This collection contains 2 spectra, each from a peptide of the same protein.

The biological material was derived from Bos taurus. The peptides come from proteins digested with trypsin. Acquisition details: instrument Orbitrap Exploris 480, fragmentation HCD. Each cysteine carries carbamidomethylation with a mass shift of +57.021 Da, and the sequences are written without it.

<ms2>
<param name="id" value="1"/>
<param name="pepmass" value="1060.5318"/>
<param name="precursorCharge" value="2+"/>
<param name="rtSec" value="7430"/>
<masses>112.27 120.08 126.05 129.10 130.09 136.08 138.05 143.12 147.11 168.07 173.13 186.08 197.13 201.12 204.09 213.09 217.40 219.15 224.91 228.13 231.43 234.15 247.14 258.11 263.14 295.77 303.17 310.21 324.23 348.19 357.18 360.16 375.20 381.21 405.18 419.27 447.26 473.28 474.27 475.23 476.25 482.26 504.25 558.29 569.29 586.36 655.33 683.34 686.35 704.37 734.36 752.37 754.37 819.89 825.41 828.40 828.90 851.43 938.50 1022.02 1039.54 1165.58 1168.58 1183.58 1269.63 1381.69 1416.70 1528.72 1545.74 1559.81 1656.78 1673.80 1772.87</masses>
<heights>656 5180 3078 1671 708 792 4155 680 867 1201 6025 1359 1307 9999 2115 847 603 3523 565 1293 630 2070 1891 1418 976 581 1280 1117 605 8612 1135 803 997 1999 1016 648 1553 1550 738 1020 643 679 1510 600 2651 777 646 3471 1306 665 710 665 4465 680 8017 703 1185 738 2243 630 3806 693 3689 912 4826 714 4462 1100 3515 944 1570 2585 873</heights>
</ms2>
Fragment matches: 147.11 y1, 234.15 y2, 381.21 y3, 482.26 y4, 569.29 y5, 683.34 y6, 754.37 y7, 825.41 y8, 938.50 y9, 1039.54 y10, 1168.58 y11, 1269.63 y12, 1416.70 y13, 1545.74 y14, 1673.80 y15, 1772.87 y16, 201.12 b2, 348.19 b3, 447.26 b4, 704.37 b6, 851.43 b7, 129.10 y1-18, 130.09 y1-17, 1528.72 y14-17, 1656.78 y15-17, 828.40 y15-18^2, 828.90 y15-17^2, 558.29 b5-17, 686.35 b6-18, 173.13 a2, 419.27 a4, 219.15 VF-28 internal, 228.13 VQ internal, 247.14 VF internal, 258.11 QE internal, 357.18 VQE internal, 375.20 FVQ internal, 405.18 QEF internal, 474.27 VFVQ internal, 504.25 FVQE internal, 120.08 immonium F
Top hit: TVFVQEFTETIAANSTFSK
Assignment confidence: confident, 99%

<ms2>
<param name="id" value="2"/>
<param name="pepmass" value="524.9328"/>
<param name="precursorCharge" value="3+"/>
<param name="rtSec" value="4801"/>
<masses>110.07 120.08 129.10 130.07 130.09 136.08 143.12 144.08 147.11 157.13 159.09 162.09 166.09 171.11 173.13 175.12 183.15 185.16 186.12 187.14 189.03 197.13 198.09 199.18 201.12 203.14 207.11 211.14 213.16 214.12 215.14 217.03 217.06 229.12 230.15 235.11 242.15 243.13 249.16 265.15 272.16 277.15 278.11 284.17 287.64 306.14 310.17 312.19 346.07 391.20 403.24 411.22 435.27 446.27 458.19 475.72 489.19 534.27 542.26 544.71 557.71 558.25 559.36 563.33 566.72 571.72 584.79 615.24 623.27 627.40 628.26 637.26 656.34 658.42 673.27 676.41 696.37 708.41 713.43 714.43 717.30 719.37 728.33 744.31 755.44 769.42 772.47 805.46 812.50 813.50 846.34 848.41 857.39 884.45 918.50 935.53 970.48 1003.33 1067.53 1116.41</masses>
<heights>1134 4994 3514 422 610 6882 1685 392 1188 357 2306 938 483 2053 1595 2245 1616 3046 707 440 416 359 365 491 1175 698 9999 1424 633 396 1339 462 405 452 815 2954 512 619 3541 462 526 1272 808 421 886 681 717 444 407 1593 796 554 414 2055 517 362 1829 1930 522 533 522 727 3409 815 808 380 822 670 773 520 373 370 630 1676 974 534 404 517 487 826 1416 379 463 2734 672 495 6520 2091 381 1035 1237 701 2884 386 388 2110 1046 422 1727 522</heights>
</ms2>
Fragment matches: 147.11 y1, 284.17 y2, 673.27 y5, 744.31 y6, 857.39 y7, 970.48 y8, 1067.53 y9, 534.27 y9^2, 584.79 y10^2, 235.11 b2, 306.14 b3, 129.10 y1-18, 130.09 y1-17, 207.11 a2, 272.16 AVT internal, 312.19 TPL internal, 110.07 immonium H, 120.08 immonium F
Top hit: SFAVTPLLADNCHK
Assignment confidence: confident, 99%
Likely interfering peptide: IYNVIGTLR (2+, m/z 524.81): 175.12 y1, 277.15 b2, 391.20 b3, 446.27 y4, 559.36 y5, 658.42 y6, 772.47 y7, 935.53 y8

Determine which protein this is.
Arrestin-C (ARR3, Q9N0H5).

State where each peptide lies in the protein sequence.
TVFVQEFTETIAANSTFSK (249-267), SFAVTPLLADNCHK (268-281).

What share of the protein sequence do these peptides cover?
A total of 33 of 389 residues (8%).